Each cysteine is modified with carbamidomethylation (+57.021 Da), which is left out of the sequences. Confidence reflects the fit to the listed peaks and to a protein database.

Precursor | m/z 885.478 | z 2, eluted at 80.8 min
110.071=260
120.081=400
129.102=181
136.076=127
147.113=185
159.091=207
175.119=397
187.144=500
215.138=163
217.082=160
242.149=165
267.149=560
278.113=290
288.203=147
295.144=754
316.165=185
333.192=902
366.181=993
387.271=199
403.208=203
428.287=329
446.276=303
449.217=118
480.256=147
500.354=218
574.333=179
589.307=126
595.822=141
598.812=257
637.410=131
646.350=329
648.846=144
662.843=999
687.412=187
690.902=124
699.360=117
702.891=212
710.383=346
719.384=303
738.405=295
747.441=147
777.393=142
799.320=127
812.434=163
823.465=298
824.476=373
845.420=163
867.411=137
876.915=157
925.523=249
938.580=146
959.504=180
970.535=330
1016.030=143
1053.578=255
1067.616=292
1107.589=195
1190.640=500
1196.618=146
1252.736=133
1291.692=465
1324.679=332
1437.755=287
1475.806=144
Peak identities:
- 147.113: y_1
- 333.192: y_2
- 446.276: y_3
- 574.333: y_4
- 687.412: y_5
- 824.476: y_6
- 925.523: y_7
- 1053.578: y_8
- 1190.640: y_9
- 595.822: y_9++
- 1291.692: y_10
- 646.350: y_10++
- 702.891: y_11++
- 1475.806: y_12
- 738.405: y_12++
- 295.144: b_2
- 366.181: b_3
- 845.420: b_7
- 1196.618: b_10
- 598.812: b_10++
- 1324.679: b_11
- 662.843: b_11++
- 1437.755: b_12
- 719.384: b_12++
- 812.434: b_13++
- 129.102: y_1-H2O
- 316.165: y_2-NH3
- 699.360: b_6-H2O
- 710.383: b_12-H2O++
- 267.149: a_2
- 187.144: int. IT-CO
- 215.138: int. IT
- 242.149: int. LQ
- 480.256: int. ITHQ
- 110.071: H immonium
- 120.081: F immonium
- 159.091: W immonium
ID: FFAITHQTHLQIWK, secure
Observed mass: 1768.941 Da; Order not fixed by the main ion series: none

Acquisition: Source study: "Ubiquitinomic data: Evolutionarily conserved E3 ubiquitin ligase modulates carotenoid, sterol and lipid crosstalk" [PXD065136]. The sample material stems from Phaffia rhodozyma. Sample details: strain: CBS 6938; genotype: wild type; material: cells; time: 12 h culture; extract: K-ε-GG ubiquitin remnant peptide enrichment. Protease used: trypsin. Acquired on Q Exactive HF-X with HCD.